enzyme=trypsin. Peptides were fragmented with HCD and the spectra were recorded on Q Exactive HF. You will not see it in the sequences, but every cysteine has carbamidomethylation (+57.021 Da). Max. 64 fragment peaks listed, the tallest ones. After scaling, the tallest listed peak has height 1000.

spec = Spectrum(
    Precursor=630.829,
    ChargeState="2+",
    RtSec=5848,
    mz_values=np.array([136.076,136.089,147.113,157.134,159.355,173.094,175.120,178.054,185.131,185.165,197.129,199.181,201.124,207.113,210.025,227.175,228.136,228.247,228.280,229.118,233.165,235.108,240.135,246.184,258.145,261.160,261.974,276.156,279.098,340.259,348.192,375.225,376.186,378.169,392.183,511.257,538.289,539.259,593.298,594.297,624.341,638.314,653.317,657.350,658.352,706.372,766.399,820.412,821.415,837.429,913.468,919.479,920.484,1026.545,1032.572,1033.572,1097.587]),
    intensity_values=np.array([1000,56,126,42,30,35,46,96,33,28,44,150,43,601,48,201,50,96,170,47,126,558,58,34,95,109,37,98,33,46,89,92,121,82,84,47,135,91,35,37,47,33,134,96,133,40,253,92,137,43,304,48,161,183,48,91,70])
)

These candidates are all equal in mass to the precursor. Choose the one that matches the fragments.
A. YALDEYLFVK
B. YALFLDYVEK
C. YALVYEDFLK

Answer: B, YALFLDYVEK.

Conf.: 0.99
Peak labels: y1 at 147.113; y2 at 276.156; y3 at 375.225; y4 at 538.289; y5 at 653.317; y6 at 766.399; y7 at 913.468; y8 at 1026.545; y9 at 1097.587; b2 at 235.108; b3 at 348.192; y2-H2O at 258.145; a2 at 207.113; int. LD-CO at 201.124; int. LD at 229.118; int. LF-CO at 233.165; int. LF at 261.160; int. DY at 279.098; int. FLD at 376.186; int. DYV at 378.169; int. LDY at 392.183; Y immonium at 136.076